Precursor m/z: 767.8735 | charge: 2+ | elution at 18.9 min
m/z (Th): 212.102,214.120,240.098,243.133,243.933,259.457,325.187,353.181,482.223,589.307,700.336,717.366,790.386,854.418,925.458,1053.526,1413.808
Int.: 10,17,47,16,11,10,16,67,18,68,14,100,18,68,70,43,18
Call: (-17.03)-QQLEQAHQSAQQR
Confidence: secure
Calculated monoisotopic mass: 1533.7284 Da; Precursor mass error: +2.6 ppm; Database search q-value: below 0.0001; Protein: Kinesin (LMXM_19_0700, E9AS22); Organism: Leishmania mexicana; Observed mass: 1533.732 Da
Ion assignments: y5 (589.307) | y6 (717.366) | y7 (854.418) | y8 (925.458) | y9 (1053.526) | b2 (240.098) | b3 (353.181) | b4 (482.223) | y6-NH3 (700.336) | a2 (212.102) | a3 (325.187) | int(LE) (243.133)

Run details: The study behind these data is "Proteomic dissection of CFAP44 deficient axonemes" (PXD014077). Sample: Leishmania mexicana MHOM/GT/2001/U1103. Recorded for this sample: strain: MHOM/GT/2001/U1103 Cas9 T7; material: flagellar skeletons (axonemes) of promastigotes; genotype: parental (Cas9 T7); extract: detergent- and salt-insoluble flagellar skeleton fraction. Peptides were produced with trypsin as the protease. MS2 spectra: HCD, acquired on Q Exactive.